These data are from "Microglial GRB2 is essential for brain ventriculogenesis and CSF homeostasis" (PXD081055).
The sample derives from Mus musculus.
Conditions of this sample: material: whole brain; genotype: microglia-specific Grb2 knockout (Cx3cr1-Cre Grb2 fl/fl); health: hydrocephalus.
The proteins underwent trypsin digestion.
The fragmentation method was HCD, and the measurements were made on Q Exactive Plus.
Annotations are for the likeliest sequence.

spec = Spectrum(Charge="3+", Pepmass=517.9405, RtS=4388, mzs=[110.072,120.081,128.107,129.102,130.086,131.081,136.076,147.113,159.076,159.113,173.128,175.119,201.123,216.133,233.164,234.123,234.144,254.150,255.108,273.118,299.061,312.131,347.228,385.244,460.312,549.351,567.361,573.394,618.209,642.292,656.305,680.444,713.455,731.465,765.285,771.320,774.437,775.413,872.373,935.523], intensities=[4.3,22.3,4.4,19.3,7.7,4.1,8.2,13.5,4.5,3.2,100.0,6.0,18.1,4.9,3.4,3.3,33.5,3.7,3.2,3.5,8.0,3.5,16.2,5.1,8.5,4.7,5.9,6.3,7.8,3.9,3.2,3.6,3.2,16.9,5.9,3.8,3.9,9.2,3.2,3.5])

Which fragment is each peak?
129.102 → y1-H2O
130.086 → y1-NH3
131.081 → int. GT-CO
147.113 → y1
159.076 → int. GT
173.128 → a2
201.123 → b2
216.133 → y2-H2O
234.144 → y2
273.118 → int. GGGT
347.228 → y3
385.244 → int. GTLL
460.312 → y4
573.394 → y5
656.305 → b9-H2O
713.455 → y7-H2O
731.465 → y7
935.523 → y9

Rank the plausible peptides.
SLGGGTGSGM[+15.9949]GTLLISK (0.99)

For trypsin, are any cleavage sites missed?
The peptide contains none.

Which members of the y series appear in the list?
y1, y2, y3, y4, y5, y7 and y9.

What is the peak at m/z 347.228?
m/z 347.228 is identified as y3, representing the last 3 residues (ISK), charge 1+.

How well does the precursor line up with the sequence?
The expected m/z is 517.9397, making the error +1.5 ppm.